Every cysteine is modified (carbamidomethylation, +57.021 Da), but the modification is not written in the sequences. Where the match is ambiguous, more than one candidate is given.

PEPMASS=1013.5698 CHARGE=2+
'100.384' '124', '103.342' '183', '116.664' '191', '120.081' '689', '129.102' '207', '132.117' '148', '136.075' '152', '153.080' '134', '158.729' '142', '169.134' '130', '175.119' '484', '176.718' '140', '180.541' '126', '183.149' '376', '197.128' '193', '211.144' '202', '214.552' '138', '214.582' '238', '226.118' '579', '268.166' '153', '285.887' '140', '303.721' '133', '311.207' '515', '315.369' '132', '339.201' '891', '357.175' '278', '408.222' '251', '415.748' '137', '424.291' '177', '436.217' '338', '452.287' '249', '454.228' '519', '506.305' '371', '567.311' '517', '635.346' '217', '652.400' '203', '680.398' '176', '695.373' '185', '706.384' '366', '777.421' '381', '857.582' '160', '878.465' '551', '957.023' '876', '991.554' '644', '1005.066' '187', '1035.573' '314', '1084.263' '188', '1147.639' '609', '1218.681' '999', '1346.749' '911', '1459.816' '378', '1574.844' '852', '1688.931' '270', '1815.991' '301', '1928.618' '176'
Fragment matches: y1 +R at 175.119; y4 +ALF at 506.305; y5 +E at 635.346; y6 +A at 706.384; y7 +A at 777.421; y8 +T at 878.465; y9 +L at 991.554; y10 +K(fo) at 1147.639; y11 +A at 1218.681; y12 +Q at 1346.749; y13 +L at 1459.816; y14 +D at 1574.844; y17 +GAI at 1815.991; y18²⁺ +P at 957.023; b2 +IP at 211.144; b3 +G at 268.166; b4 +A at 339.201; b5 +I at 452.287; b6 +D at 567.311; b7 +L at 680.398; b10 +QAK(fo) at 1035.573; a2 at 183.149; a4 at 311.207; a5 at 424.291; a7 at 652.400; internal PGA at 226.118; internal DLQ at 357.175; internal PGAID at 454.228; immonium F at 120.081
Peptide candidates:
1) IPGAIDLQAK(fo)LTAAEALFR (prob. 90%)
Elemental formula: C92H152N24O27
Theoretical neutral mass: 2025.1259 Da
Intensity explained: 75%
Backbone bonds with an ion: 16 of 18
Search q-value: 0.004
From protein: Hemicentin-1 (HMCN1, A0A2B4SKM3)
Organism: Stylophora pistillata
Neutral mass: 2025.125 Da
Residues the ladder does not order: A16-F18

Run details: Sample organism: Stylophora pistillata. Experimental condition: material: skeleton (cleaned skeletal powder); treatment: BS3 cross-linking; extract: EDTA-insoluble skeletal organic matrix. Protease used: trypsin. Note that the instrument was Q Exactive HF.